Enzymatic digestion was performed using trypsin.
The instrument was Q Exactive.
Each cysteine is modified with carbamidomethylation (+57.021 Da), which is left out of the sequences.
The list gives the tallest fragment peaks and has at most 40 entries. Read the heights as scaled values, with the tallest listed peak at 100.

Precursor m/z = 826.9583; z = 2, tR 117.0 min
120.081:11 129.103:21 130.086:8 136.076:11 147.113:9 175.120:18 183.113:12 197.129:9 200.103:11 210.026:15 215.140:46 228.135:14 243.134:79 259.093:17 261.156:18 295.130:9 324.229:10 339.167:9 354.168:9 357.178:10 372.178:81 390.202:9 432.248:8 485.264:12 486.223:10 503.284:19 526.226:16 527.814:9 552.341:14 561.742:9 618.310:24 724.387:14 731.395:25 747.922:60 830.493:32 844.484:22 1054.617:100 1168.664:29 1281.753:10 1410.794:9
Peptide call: IEELNPLLLDIENK
Assignment confidence: confident
PTMs: none | Precursor mass error: -0.7 ppm | Bond coverage: 11 of 13 | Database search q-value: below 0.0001 | Order not fixed by the main ion series: I1-E2, P6-L7
Annotation: 1054.617 y9; 372.178 b3; 243.134 b2; 215.140 a2; 1168.664 y10; 731.395 y6; 618.310 y5; 844.484 y7; 129.103 y1-H2O; 503.284 y4; 261.156 y2; 259.093 int EE; 552.341 int PLLLD; 228.135 int LN; 485.264 b4; 1281.753 y11; 357.178 int ELN; 324.229 int PLL; 486.223 int EELN; 1410.794 y12; 339.167 int ELN-H2O; 390.202 y3; 147.113 y1; 527.814 y9(2+); 354.168 b3-H2O; 130.086 y1-NH3